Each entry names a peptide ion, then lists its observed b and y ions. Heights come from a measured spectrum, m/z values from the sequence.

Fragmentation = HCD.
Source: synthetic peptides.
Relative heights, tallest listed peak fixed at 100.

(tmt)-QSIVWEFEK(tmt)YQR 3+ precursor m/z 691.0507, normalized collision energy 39
120.08 (20) [imm. F]
175.12 (84) [y1]
303.18 (12) [y2]
358.23 (96) [b1]
412.25 (44) [y4^2]
445.26 (72) [b2]
466.24 (16) [y3]
476.77 (4) [y5^2]
550.31 (52) [y6^2]
558.34 (88) [b3]
614.83 (4) [y7^2]
657.41 (100) [b4]
707.87 (20) [y8^2]
757.40 (16) [y9^2]
803.46 (16) [b9^2]
813.95 (8) [y10^2]
823.50 (12) [y4]
843.49 (24) [b5]
857.46 (28) [y11^2]
884.99 (4) [b10^2]
949.02 (24) [b11^2]
952.54 (8) [y5]
972.54 (20) [b6]
1099.61 (12) [y6]
1228.65 (12) [y7]
1248.65 (8) [b8]
1414.73 (12) [y8]
1513.80 (4) [y9]

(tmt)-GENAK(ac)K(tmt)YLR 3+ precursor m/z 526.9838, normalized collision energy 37
175.12 (100) [y1]
287.19 (7) [b1]
288.20 (7) [y2]
386.21 (2) [b5^2]
404.77 (3) [y4^2]
416.23 (15) [b2]
451.27 (7) [y3]
489.82 (5) [y5^2]
525.34 (8) [y6^2]
530.28 (19) [b3]
564.84 (77) [b6^2]
582.36 (18) [y7^2]
601.31 (11) [b4]
646.37 (39) [b7^2]
646.88 (26) [y8^2]
702.92 (33) [b8^2]
771.42 (5) [b5]
808.52 (1) [y4]

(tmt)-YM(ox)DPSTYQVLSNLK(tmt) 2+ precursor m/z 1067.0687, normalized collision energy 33
376.28 (80) [y1]
393.23 (39) [b1]
489.36 (35) [y2]
540.27 (12) [b2]
603.40 (27) [y3]
655.30 (100) [b3]
690.43 (53) [y4]
803.52 (45) [y5]
839.38 (4) [b5]
902.59 (20) [y6]
940.43 (6) [b6]
1030.65 (16) [y7]
1103.49 (8) [b7]
1193.71 (14) [y8]
1231.55 (10) [b8]
1294.76 (4) [y9]
1330.62 (6) [b9]
1381.79 (4) [y10]
1443.70 (2) [b10]
1478.84 (65) [y11]
1593.87 (4) [y12]

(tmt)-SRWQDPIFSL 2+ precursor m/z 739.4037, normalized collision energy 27
219.13 (10) [y2]
366.20 (7) [y3]
451.74 (100) [b5^2]
500.26 (3) [b6^2]
556.81 (24) [b7^2]
576.34 (31) [y5]
630.34 (48) [b8^2]
673.86 (28) [b9^2]
902.47 (38) [b5]
1112.60 (7) [b7]

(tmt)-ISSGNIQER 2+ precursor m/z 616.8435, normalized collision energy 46
175.12 (90) [y1]
273.16 (1) [y4^2]
304.16 (9) [y2]
343.25 (28) [b1]
430.29 (17) [b2]
432.22 (8) [y3]
517.32 (14) [b3]
545.30 (6) [y4]
574.34 (37) [b4]
659.35 (3) [y5]
688.38 (100) [b5]
716.37 (10) [y6]
801.47 (9) [b6]
803.40 (8) [y7]
890.43 (25) [y8]
929.53 (3) [b7]

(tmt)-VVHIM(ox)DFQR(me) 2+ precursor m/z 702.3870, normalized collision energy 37
189.13 (55) [y1]
317.19 (3) [y2]
329.24 (100) [b1]
339.73 (6) [b4^2]
413.25 (5) [b5^2]
428.31 (79) [b2]
464.26 (93) [y3]
470.76 (11) [b6^2]
488.74 (2) [y7^2]
544.29 (3) [b7^2]
565.37 (78) [b3]
579.29 (10) [y4]
678.45 (22) [b4]
726.32 (2) [y5]
825.49 (2) [b5]
839.41 (6) [y6]
940.51 (3) [b6]
976.47 (5) [y7]
1075.54 (5) [y8]